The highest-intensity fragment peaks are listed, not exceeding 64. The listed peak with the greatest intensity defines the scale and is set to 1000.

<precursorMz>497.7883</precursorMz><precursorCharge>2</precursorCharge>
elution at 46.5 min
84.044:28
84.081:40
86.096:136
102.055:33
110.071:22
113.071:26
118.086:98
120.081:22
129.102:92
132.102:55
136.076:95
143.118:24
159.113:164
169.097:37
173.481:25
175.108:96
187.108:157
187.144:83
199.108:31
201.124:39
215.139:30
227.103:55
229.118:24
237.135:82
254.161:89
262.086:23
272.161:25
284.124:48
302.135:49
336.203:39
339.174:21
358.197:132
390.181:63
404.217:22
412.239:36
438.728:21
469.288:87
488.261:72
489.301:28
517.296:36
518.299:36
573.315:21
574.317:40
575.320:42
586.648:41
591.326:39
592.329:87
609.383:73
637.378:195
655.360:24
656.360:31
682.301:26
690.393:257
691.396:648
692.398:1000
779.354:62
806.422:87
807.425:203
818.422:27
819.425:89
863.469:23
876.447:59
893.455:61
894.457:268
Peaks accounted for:
- 132.102: y1 +L
- 358.197: y3 +PE
- 469.288: b4
- 637.378: b6 +PA
- 863.469: b8 +PE
- 609.383: a6
- 84.044: immonium E-H2O
- 86.096: immonium L/I
- 102.055: immonium E
Sequence: RLAQPAPEL
P(correct): 85%
Modifications: none | Precursor mass error: +1.3 ppm | Share of listed intensity explained: 13% | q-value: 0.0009 | Precursor neutral mass: 993.562 Da

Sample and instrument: The sample derives from Homo sapiens. The sample: run type: fraction series; strain: SK-N-MC expressing HLA-A*02:01; material: cells; health: Ewing sarcoma; treatment: interferon gamma; dose: 100 IU/mL; time: 24 h; extract: HLA class I peptides (bb7.2 immunoprecipitation); fraction: 5. No protease was used to prepare these peptides. MS/MS on Orbitrap Fusion, fragmentation by HCD.